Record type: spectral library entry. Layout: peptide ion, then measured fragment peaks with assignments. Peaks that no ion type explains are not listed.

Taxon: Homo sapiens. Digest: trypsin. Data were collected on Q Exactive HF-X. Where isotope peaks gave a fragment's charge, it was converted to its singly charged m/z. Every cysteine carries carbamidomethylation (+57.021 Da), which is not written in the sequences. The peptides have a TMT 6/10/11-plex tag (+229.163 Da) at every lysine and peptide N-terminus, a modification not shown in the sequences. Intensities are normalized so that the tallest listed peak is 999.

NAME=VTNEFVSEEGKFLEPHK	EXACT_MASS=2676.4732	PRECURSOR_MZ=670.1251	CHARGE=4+
820.440/160 b5
792.445/66 a5
673.372/534 b4
645.376/130 a4
610.388/286 y3
544.330/217 b3
513.335/337 y2
430.286/69 b2
376.276/386 y1
329.239/270 b1
301.244/118 a1
230.170/999 whole tag
120.081/552 immonium F
110.071/232 immonium H
102.055/192 immonium E
Conf.: 99%

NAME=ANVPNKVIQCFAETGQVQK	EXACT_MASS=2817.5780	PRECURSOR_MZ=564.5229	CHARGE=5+
1930.062/53 b13
1801.022/74 b12
1729.982/43 b11
1582.916/215 b10
1554.919/57 a10
1422.885/227 b9
1294.826/377 b8
1266.831/44 a8
1181.741/736 b7
1153.746/232 a7
1082.673/999 b6
1054.676/126 a6
889.530/64 y6
871.526/78 y6-18
788.484/91 y5
603.403/219 y3
569.361/276 int. PNK
514.319/372 b3
504.335/476 y2
487.307/129 y2-17
486.324/142 a3
415.250/275 b2
379.143/63 int. CFA
376.276/442 y1
287.135/56 int. TGQ
244.158/39 y2-17^2+
242.150/62 int. IQ
230.170/345 whole tag
212.103/64 int. PN
186.087/44 int. GQ
159.076/39 int. TG
133.043/43 immonium C(cam)
120.081/273 immonium F
102.055/112 immonium E
101.071/190 immonium Q
Conf.: 99%

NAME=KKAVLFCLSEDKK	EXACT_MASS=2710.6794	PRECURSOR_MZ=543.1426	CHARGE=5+
1735.098/50 b9
1648.062/52 b8
1534.977/447 b7
1506.981/632 a7
1484.819/228 y8
1374.946/548 b6
1346.949/214 a6
1337.752/354 y7
1320.728/32 y7-17
1227.876/898 b5
1199.882/189 a5
1177.720/466 y6
1114.791/661 b4
1086.796/346 a4
1064.636/999 y5
1015.722/255 b3
987.727/88 a3
977.606/190 y4
848.560/139 y3
733.533/281 y2
539.739/51 precursor-17^5+
376.275/328 y1
315.567/32 b2^3+
230.170/381 whole tag
133.043/86 immonium C(cam)
120.081/250 immonium F
102.055/41 immonium E
Conf.: 99%

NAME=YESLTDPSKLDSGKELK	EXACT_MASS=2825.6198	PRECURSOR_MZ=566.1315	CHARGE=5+
2105.244/100 y13
2004.194/117 y12
1986.185/17 y12-18
1889.168/999 y11
1871.157/77 y11-18
1792.116/176 y10
1774.104/24 y10-18
1705.084/78 y9
1347.825/83 y8
1234.740/159 y7
1119.714/299 y6
1032.682/48 y5
938.467/79 b6
920.457/26 b6-18
823.439/39 b5
805.429/53 b5-18
770.460/74 int. PSKLD
722.393/127 b4
704.382/22 b4-18
694.398/46 a4
673.409/17 int. SKLD
655.434/16 int. PSKL
609.309/358 b3
591.298/122 b3-18
581.314/50 a3
542.350/72 int. PSK
524.340/32 int. PSK-18
522.276/165 b2
494.282/27 a2
489.360/35 y2
445.297/13 int. SK
393.234/59 b1
376.275/63 y1
365.239/17 a1
230.170/173 whole tag
217.082/30 int. ES
185.092/24 int. PS
157.097/18 int. PS-28
Conf.: 99%